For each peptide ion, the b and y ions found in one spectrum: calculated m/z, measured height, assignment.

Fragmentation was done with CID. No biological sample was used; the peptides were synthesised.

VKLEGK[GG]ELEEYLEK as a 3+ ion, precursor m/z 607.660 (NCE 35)
228.171	7	b2+
276.155	4	y2+
341.255	3	b3+
385.232	4	b6++
389.239	5	y3+
449.753	12	b7++
462.240	7	y7++
470.297	10	b4+
506.295	20	b8++
527.319	2	b5+
552.303	13	y4+
570.817	9	b9++
635.338	8	b10++
647.830	4	y9++
676.341	27	y10++
681.345	24	y5+
716.870	2	b11++
740.862	14	y11++
769.457	8	b6+
773.412	8	b12++
797.404	100	y12++
810.388	48	y6+
837.933	6	b13++
861.451	9	y13++
898.499	7	b7+
923.472	18	y7+
1011.583	2	b8+
1052.515	7	y8+

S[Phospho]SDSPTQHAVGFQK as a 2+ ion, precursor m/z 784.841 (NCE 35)
275.171	1	y2+
422.240	2	y3+
457.097	2	b4+
479.261	12	y4+
508.270	2	y9++
556.796	9	y10++
578.330	7	y5+
600.312	100	y11++
649.367	10	y6+
657.826	7	y12++
701.341	14	y13++
711.788	3	b13++
914.484	1	y8+
920.315	2	b8+
991.352	2	b9+
1015.532	2	y9+
1090.420	5	b10+
1112.585	4	y10+
1199.617	1	y11+
1294.510	3	b12+
1422.569	2	b13+

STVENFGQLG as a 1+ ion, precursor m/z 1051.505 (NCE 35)
374.203	2	y4+
417.198	2	b4+
521.272	7	y5+
531.241	3	b5+
635.315	13	y6+
678.309	20	b6+
735.331	5	b7+
764.357	8	y7+
863.426	33	y8+
976.473	100	b9+

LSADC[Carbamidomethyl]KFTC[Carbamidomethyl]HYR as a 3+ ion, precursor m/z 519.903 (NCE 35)
175.119	1	y1+
201.123	7	b2+
338.182	3	y2+
368.663	3	y5++
387.187	3	b4+
442.198	3	y6++
462.218	3	b8++
475.241	4	y3+
506.245	2	y7++
586.260	15	y8++
610.763	1	b10++
635.272	4	y4+
643.774	25	y9++
679.292	67	y10++
722.808	100	y11++
736.320	2	y5+
883.388	3	y6+

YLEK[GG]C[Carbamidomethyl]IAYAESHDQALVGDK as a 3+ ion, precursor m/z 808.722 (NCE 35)
262.140	2	y2+
277.155	7	b2+
319.161	11	y3+
406.197	5	b3+
418.230	10	y4+
423.222	1	y8++
461.229	1	b6++
491.751	9	y9++
496.747	2	b7++
531.314	6	y5+
535.267	20	y10++
578.279	1	b8++
599.789	3	y11++
602.351	6	y6+
613.797	1	b9++
635.307	19	y12++
648.335	17	b4+
678.319	5	b10++
716.839	54	y13++
721.835	2	b11++
730.409	17	y7+
752.357	30	y14++
790.364	26	b12++
845.436	17	y8+
847.878	7	b13++
888.915	100	y16++
911.907	3	b14++
921.450	9	b6+
947.425	6	b15++
982.495	12	y9+
992.487	12	b7+
1003.967	11	b16++
1009.984	42	y17++
1053.502	15	b17++
1069.527	14	y10+
1074.505	50	y18++
1082.012	2	b18++
1131.047	5	y19++
1139.526	10	b19++
1155.550	8	b8+
1198.570	6	y11+
1226.587	3	b9+
1269.607	7	y12+
1355.630	5	b10+
1432.670	5	y13+
1442.662	2	b11+
1503.707	2	y14+

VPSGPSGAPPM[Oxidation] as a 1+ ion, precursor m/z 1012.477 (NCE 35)
360.159	53	y3+
431.196	2	y4+
525.267	1	b6+
582.288	4	b7+
653.325	100	b8+
672.302	8	y7+
729.324	10	y8+
750.378	8	b9+
816.356	6	y9+
847.431	3	b10+
913.408	6	y10+

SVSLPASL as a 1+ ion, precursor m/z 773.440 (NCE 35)
219.134	2	y2+
274.140	3	b3+
290.171	2	y3+
387.224	100	y4+
484.277	2	b5+
500.308	10	y5+
555.314	7	b6+
587.340	14	y6+
642.346	36	b7+
686.408	3	y7+

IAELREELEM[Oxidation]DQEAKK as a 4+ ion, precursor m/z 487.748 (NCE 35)
185.128	4	b2+
302.177	1	y5++
433.208	1	y7++
507.912	1	y12+++
545.607	12	y13+++
554.271	1	y9++
583.356	8	b5+
588.621	96	y14+++
612.300	100	y15+++

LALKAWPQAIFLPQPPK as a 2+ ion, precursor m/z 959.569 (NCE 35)
298.213	1	b3+
341.218	11	y3+
426.307	5	b4+
469.277	1	y4+
497.345	10	b5+
566.330	13	y5+
679.414	7	y6+
683.424	38	b6+
711.401	1	y12++
780.477	2	b7+
810.967	12	y14++
826.482	10	y7+
837.990	1	b15++
867.509	10	y15++
903.027	1	y16++
908.535	3	b8+
939.566	6	y8+
979.572	4	b9+
1010.603	4	y9+
1092.656	7	b10+
1138.662	3	y10+
1235.715	100	y11+
1239.725	5	b11+
1352.809	16	b12+
1421.794	31	y12+
1492.831	20	y13+
1577.920	14	b14+

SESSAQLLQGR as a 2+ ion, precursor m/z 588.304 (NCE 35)
175.119	3	y1+
217.082	18	b2+
232.140	49	y2+
304.114	9	b3+
357.716	2	y6++
360.199	100	y3+
391.146	3	b4+
393.235	2	y7++
462.183	15	b5+
473.283	88	y4+
480.267	28	y9++
544.788	3	y10++
703.326	37	b7+
714.426	52	y6+
785.463	20	y7+
816.410	43	b8+
872.495	21	y8+
944.468	51	b9+
959.527	56	y9+
1001.490	6	b10+

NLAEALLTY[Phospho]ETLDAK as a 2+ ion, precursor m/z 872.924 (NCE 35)
299.171	7	b3+
333.177	30	y3+
428.214	12	b4+
446.261	17	y4+
460.194	4	y7++
499.251	27	b5+
510.718	2	y8++
547.309	11	y5+
567.260	9	y9++
612.335	35	b6+
623.802	4	y10++
659.321	8	y11++
676.351	25	y6+
723.842	21	y12++
725.419	29	b7+
759.360	38	y13++
815.902	26	y14++
826.467	48	b8+
919.381	65	y7+
1020.429	100	y8+
1069.497	15	b9+
1133.513	82	y9+
1198.539	19	b10+
1246.597	37	y10+
1299.587	31	b11+
1317.634	16	y11+
1412.671	30	b12+
1446.676	15	y12+
1517.714	8	y13+
1527.698	10	b13+
1598.735	14	b14+

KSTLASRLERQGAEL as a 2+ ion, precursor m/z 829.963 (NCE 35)
571.836	8	b10++
615.333	2	y11++
635.865	4	b11++
664.376	4	b12++
671.875	6	y12++
673.363	29	y6+
699.894	14	b13++
722.399	8	y13++
744.436	8	b7+
764.416	100	b14++
765.915	29	y14++
802.405	10	y7+
857.520	2	b8+
915.489	12	y8+
986.563	27	b9+
1142.664	8	b10+

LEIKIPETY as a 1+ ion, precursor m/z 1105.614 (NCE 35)
356.218	5	b3+
484.313	20	b4+
509.224	8	y4+
597.397	100	b5+
622.308	7	y5+
694.450	1	b6+
750.403	8	y6+
823.492	5	b7+
863.487	16	y7+
924.540	21	b8+